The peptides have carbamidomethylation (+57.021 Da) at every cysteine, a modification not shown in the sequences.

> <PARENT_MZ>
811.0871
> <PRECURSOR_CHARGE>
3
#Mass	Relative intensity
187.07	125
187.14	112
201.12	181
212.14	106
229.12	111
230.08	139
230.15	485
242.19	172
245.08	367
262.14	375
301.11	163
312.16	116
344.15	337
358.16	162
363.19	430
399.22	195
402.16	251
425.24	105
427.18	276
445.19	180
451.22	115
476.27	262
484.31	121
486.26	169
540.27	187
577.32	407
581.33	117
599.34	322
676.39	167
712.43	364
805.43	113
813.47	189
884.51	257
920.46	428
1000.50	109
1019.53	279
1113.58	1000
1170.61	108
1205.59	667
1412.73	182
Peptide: IKIEDITANDLGEVDEVTITKD (0.99)
Chemical formula: C104H175N25O41
Calculated mass: 2430.2377 Da
Backbone bonds with an ion: 16 of 21
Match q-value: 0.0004
Measured neutral mass: 2430.239 Da
Residues the ladder does not order: I1-K2, I3-E4, N9-D10, G12-E13, K21-D22
Interpreted peaks:
262.14: y_2+
363.19: y_3+
476.27: y_4+
577.32: y_5+
676.39: y_6+
805.43: y_7+
920.46: y_8+
1019.53: y_9+
1205.59: y_11+
242.19: b_2+
484.31: b_4+
599.34: b_5+
712.43: b_6+
813.47: b_7+
884.51: b_8+
1113.58: b_10+
1412.73: b_13+
581.33: b_5-H2O+
187.07: internal-GE
201.12: internal-VT
212.14: internal-TK-H2O
229.12: internal-DI
230.08: internal-ND
230.15: internal-TK
245.08: internal-ED
301.11: internal-AND
344.15: internal-EVD
358.16: internal-IED
399.22: internal-LGEV
402.16: internal-TAND
445.19: internal-DEVT
486.26: internal-KIED

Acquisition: The sample was sourced from Caenorhabditis elegans. The sample: strain: syp-4::ha(ie29); gfp::cosa-1(meIs8); genotype: HA-tagged SYP-4, GFP-tagged COSA-1; material: meiotic nuclei from germline; time: young adult (48 hours after L1); medium: peptone-enriched nematode growth medium with E. coli OP50; treatment: bait: anti-HA antibody (SYP-4::HA); extract: anti-HA immunoprecipitation, in-gel digestion. Protease used: chymotrypsin.